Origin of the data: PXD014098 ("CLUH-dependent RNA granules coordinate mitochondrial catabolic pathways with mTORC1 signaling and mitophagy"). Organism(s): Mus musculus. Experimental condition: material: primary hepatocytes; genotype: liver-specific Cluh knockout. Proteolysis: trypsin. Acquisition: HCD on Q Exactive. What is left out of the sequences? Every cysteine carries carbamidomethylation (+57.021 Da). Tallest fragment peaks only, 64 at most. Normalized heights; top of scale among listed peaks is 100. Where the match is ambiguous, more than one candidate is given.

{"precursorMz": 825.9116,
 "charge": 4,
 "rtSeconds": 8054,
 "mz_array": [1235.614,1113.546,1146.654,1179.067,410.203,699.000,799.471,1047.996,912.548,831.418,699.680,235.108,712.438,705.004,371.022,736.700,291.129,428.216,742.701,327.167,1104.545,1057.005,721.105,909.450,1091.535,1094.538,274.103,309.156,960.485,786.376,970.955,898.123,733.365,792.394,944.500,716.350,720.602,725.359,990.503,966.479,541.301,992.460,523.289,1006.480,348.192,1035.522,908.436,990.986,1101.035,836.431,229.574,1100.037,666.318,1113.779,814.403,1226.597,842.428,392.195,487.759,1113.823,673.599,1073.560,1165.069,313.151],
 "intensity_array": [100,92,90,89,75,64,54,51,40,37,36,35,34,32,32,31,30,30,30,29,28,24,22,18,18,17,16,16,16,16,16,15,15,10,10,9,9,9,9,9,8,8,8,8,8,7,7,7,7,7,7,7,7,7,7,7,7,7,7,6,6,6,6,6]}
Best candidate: VISHAISEHVEDAGVHSGDATLMLPTQTISQG 0.90
Modified residues: none; Mass error: +2.4 ppm; Intensity explained: 48%; Precursor neutral mass: 3299.617 Da; Specificity: one end was not made by the enzyme; Order not shown by the fragments: V1-H9, E11-D19, P25-T28, S30-G32
Marked peaks:
274.103  y3-17
291.129  y3
309.156  internal-PTQ-18
327.167  internal-PTQ
428.216  internal-PTQT
487.759  b9(2+)
541.301  internal-PTQTI
705.004  b21(3+)
716.350  y7-18
742.701  b22(3+)
786.376  b23(3+)
814.403  y8-17
831.418  y8
944.500  y9
966.479  b28(3+)
970.955  b19(2+)
1006.480  b20(2+)
1047.996  b21-18(2+)
1057.005  b21(2+)
1073.560  b10
1104.545  b22-18(2+)
1113.546  b22(2+)
1179.067  b23(2+)
1226.597  b24-18(2+)
1235.614  b24(2+)